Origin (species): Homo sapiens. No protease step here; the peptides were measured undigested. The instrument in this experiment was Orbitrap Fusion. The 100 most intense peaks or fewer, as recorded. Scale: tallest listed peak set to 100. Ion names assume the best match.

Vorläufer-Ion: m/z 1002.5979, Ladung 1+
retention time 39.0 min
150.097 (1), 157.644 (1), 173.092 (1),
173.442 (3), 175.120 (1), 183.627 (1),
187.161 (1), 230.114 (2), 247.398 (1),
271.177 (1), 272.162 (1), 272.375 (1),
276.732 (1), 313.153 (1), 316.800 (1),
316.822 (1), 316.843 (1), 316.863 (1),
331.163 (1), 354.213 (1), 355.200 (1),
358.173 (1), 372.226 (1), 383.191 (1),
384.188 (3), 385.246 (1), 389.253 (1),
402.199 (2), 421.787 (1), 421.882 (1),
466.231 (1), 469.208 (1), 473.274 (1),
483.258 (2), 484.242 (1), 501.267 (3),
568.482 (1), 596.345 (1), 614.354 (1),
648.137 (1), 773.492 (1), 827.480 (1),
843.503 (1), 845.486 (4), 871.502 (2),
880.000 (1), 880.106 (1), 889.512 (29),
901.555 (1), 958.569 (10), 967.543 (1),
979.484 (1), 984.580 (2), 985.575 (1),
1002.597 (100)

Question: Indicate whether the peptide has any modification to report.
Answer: No, nothing to report.

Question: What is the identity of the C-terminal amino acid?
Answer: It is leucine or isoleucine (L/I).

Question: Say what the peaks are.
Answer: 1002.60 prec; 384.19 b4-H2O; 501.27 b5; 402.20 b4; 871.50 b8; 984.58 prec-H2O; 230.11 b2; 483.26 b5-H2O; 331.16 b3; 272.16 int TAV; 389.25 y3; 473.27 a5; 773.49 y7; 614.35 b6; 385.25 int TAVI; 901.56 y8; 843.50 a8; 596.35 b6-H2O; 484.24 b5-NH3; 985.58 prec-H2O M+1

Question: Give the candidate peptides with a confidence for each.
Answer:
- TQTAVITRI - 99%

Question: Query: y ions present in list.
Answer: y3, y7 and y8.